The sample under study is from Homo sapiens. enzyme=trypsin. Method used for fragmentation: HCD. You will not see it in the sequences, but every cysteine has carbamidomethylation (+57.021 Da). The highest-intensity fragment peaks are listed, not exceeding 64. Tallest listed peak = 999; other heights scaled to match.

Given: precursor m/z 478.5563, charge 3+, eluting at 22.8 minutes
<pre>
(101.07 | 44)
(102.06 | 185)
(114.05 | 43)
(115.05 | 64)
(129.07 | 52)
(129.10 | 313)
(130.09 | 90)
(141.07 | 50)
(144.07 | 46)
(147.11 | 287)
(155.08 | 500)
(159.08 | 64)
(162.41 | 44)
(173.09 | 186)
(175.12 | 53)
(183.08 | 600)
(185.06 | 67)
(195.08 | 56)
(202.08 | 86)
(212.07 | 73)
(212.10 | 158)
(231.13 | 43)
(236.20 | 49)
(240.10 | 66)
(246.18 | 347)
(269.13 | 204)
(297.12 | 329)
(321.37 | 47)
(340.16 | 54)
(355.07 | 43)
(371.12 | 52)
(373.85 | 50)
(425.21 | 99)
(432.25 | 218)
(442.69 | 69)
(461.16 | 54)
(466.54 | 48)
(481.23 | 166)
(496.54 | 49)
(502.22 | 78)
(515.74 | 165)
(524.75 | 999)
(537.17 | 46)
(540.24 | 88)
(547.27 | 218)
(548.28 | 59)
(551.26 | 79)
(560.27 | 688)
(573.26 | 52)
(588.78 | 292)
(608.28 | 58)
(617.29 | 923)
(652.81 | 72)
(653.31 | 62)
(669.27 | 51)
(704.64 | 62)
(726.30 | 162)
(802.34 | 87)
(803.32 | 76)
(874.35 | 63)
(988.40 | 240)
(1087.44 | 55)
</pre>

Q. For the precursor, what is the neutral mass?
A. Mass (neutral) 1432.647 Da, computed as (m/z − 1.00728) × 3.

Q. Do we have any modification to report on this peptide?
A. Yes; deamidation on N10.

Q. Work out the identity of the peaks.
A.
101.07  int(AG-CO)
102.06  a1
115.05  int(GG)
129.07  int(AG)
129.10  y1-H2O
130.09  y1-NH3
141.07  int(AS-H2O)
147.11  y1
159.08  int(AS)
173.09  a2
183.08  b2-H2O
240.10  b3-H2O
246.18  y2
297.12  b4-H2O
432.25  y4
481.23  y8²⁺
515.74  y9-H2O²⁺
524.75  y9²⁺
547.27  y5
551.26  y10-H2O²⁺
560.27  y10²⁺
588.78  y11²⁺
608.28  y12-H2O²⁺
617.29  y12²⁺
652.81  y13²⁺

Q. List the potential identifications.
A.
1) EAGGASREEN(+0.98)GEVK (prob. 0.99)

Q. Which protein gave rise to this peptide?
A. Lysine-specific demethylase RSBN1L (RSBN1L, Q6PCB5), residues 178 to 191.

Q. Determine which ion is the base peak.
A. The ion observed at m/z 524.75 is y9²⁺. It represents the last 9 residues (SREENGEVK), charge 2+.

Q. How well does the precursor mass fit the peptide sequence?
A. The m/z calculates to 478.5549, so the error is +2.8 ppm.

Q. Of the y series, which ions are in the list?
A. y1, y2, y4, y5, y8, y9, y10, y11, y12 and y13.